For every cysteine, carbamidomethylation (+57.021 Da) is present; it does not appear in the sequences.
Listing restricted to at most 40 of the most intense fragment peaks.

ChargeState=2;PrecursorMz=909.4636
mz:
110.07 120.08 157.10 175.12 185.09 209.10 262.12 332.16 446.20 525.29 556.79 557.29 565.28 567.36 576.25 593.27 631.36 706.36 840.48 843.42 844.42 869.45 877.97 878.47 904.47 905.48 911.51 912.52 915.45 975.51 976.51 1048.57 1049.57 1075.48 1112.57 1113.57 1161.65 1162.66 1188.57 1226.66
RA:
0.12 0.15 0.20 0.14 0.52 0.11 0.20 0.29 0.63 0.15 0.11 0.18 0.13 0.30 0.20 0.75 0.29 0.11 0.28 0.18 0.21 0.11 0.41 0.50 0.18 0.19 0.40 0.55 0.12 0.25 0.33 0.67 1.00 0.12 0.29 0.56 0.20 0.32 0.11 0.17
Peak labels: 593.27 -> b5+; 1048.57 -> y9-CH4SO+; 446.20 -> b4+; 185.09 -> b2+; 911.51 -> y8-CH4SO+; 567.36 -> y5-CH4SO+; 332.16 -> b3+; 631.36 -> y5+; 1112.57 -> y9+; 840.48 -> y7-CH4SO+; 975.51 -> y8+; 844.42 -> y14-NH3++; 157.10 -> a2+; 576.25 -> b5-NH3+; 1161.65 -> y10-CH4SO+; 905.48 -> y7+ isotope; 904.47 -> y7+; 843.42 -> b7+; 120.08 -> imm. F; 175.12 -> y1+; 565.28 -> a5+; 110.07 -> imm. H; 706.36 -> b6+; 556.79 -> y9++
Putative peptide: (+26.02)-SAFNFIHACIPVM(+15.99)LR
Match probability: 85%
Alternative assignments: other, 15%
Calculated monoisotopic mass: 1816.9117 Da; Mass error: +0.5 ppm; Explained intensity: 58%; Backbone bonds with an ion: 9 of 14; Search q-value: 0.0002; Protein: 3-oxoacyl-[acyl-carrier-protein] reductase (fabG, A0A0H5BA35); Taxon: Prevotella intermedia; Observed mass: 1816.913 Da; Order taken from the database: S1-A2, C9-I10, P11-L14

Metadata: The sample was taken from Prevotella intermedia ATCC 25611 = DSM 20706. The sample: strain: ATCC 25611. Proteolytic enzyme: trypsin. Instrument: Orbitrap Fusion Lumos (fragmentation by HCD).